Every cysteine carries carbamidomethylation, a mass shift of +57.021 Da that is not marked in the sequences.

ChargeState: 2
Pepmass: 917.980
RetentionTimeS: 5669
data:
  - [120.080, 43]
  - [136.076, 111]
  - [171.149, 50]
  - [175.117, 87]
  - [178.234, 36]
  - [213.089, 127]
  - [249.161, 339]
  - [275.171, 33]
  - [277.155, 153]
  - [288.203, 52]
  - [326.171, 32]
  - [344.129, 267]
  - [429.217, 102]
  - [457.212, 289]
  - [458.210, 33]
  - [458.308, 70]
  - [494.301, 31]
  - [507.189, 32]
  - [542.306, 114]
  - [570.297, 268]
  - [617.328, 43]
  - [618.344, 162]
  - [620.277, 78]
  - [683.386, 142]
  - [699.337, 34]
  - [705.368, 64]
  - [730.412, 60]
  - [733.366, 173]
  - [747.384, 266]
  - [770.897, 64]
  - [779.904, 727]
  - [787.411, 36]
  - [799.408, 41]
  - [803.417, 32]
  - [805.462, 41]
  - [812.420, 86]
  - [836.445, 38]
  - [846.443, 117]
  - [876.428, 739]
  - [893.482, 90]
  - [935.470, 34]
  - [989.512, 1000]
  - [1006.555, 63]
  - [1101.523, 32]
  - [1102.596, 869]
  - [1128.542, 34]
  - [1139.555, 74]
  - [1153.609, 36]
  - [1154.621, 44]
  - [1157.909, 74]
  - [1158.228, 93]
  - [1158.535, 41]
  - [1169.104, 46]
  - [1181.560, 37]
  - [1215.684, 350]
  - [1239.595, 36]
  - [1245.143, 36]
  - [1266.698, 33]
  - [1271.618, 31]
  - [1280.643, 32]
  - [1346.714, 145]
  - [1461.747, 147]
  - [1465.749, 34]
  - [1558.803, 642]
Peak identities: 175.12 y1 +R | 288.20 y2 +L | 458.31 y4 +GL | 618.34 y5 +C | 747.38 y6 +E | 876.43 y7 +E | 989.51 y8 +L | 1102.60 y9 +L | 1215.68 y10 +L | 1346.71 y11 +M | 1461.75 y12 +D | 1558.80 y13 +P | 779.90 y13^2 | 836.45 y14^2 +L | 277.16 b2 +YL | 620.28 b5 +PDM | 733.37 b6 +L | 846.44 b7 +L | 770.90 y13-H2O^2 | 249.16 a2 | 705.37 a6 | 213.09 internal PD | 326.17 internal LPD | 344.13 internal PDM | 457.21 internal LPDM | 570.30 internal PDMLL | 683.39 internal PDMLLL | 136.08 imm(Y)
Top hit: YLPDMLLLEECGLLR
Estimated confidence: secure
Mods: only the fixed ones
Formula: C82H135N19O24S2
Calculated mass: 1833.9369 Da
Bonds covered: 13 of 14
Measured neutral mass: 1833.945 Da
Order not fixed by the main ion series: G12-L13
Another precursor seems to contribute: VTNVGDGTTHSTALELFLYLNEVAGK (3+), giving 275.17 y3 | 617.33 y6 | 730.41 y7 | 1006.56 y9

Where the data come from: Enzymatic digestion was performed using trypsin. How were the spectra acquired? On Orbitrap Fusion Lumos, using HCD.